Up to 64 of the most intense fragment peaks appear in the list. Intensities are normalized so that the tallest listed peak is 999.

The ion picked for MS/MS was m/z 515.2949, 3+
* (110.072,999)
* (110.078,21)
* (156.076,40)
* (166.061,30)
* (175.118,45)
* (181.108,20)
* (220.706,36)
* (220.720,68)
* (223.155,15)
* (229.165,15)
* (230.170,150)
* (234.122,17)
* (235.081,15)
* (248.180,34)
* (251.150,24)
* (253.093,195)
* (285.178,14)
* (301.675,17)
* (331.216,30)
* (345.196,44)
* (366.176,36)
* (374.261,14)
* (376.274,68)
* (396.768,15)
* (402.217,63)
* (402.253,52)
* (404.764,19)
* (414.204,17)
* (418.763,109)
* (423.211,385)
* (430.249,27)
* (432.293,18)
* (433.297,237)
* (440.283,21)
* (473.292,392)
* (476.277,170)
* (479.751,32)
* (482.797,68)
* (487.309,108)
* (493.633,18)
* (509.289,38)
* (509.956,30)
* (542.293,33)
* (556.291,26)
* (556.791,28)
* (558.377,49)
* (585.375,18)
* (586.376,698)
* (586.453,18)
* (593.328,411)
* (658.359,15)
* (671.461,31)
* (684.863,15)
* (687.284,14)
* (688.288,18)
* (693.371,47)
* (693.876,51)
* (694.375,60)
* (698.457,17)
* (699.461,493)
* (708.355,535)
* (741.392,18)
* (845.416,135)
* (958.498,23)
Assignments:
- 376.274: y1
- 433.297: y2
- 593.328: y3
- 708.355: y4
- 845.416: y5
- 423.211: y5^2
- 958.498: y6
- 479.751: y6^2
- 331.216: b1
- 402.253: b2
- 473.292: b3
- 586.376: b4
- 699.461: b5
- 418.763: b6^2
- 476.277: b7^2
- 556.291: b8^2
- 414.204: y5-H2O^2
- 374.261: a2
- 558.377: a4
- 671.461: a5
- 509.289: p-H2O^3
- 223.155: IH-CO internal
- 251.150: IH internal
- 253.093: HD internal
- 366.176: IHD internal
- 110.072: imm. H
- 230.170: cleaved tag
- 556.791: b8^2 13C
ID: [TMT6plex]-TAAIIHDC[Carbamidomethyl]GK[TMT6plex]
Estimated probability: 0.99
Mods: a TMT 6/10/11-plex tag on the N-terminus, carbamidomethylation on C8 and a TMT 6/10/11-plex tag on K10 | Mass error: +2.2 ppm | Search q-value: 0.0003 | Precursor neutral mass: 1542.863 Da | Residues whose order the peaks leave open: none

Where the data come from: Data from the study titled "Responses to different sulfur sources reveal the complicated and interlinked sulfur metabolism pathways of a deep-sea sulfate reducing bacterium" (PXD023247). Sample: Oceanidesulfovibrio marinus. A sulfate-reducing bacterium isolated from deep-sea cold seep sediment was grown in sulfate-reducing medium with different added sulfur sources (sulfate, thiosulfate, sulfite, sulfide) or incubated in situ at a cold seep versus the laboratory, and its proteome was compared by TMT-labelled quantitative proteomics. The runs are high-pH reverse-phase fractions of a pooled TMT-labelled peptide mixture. The sample: run type: fraction series; strain: CS1; material: cells. The proteins had been digested by trypsin. Data were collected with HCD fragmentation on Q Exactive Plus.